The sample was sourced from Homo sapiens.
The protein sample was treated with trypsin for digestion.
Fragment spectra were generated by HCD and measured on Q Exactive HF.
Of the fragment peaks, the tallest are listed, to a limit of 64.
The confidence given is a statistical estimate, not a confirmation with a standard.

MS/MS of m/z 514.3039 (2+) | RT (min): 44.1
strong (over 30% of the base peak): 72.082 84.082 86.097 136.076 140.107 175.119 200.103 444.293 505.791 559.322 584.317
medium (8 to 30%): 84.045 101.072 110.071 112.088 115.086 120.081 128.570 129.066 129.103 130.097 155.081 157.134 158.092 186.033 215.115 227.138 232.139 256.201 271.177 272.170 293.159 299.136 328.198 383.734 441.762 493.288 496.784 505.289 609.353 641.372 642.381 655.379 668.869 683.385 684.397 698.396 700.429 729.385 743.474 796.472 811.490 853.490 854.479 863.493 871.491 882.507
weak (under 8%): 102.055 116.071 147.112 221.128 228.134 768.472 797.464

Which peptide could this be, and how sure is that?
GAALRDVLGR 99%

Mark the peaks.
72.082	imm(V)
86.097	imm(L/I)
101.072	a2
112.088	imm(R-NH3)
129.066	b2
158.092	y1-NH3
175.119	y1
200.103	b3
215.115	y2-NH3
232.139	y2
328.198	y3-NH3
441.762	y8-NH3(2+)
444.293	y4
505.791	p-NH3(2+)
559.322	y5
584.317	b6
683.385	b7
698.396	y6-NH3
768.472	a8
796.472	b8
853.490	b9

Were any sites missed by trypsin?
Missed after R5; count 1.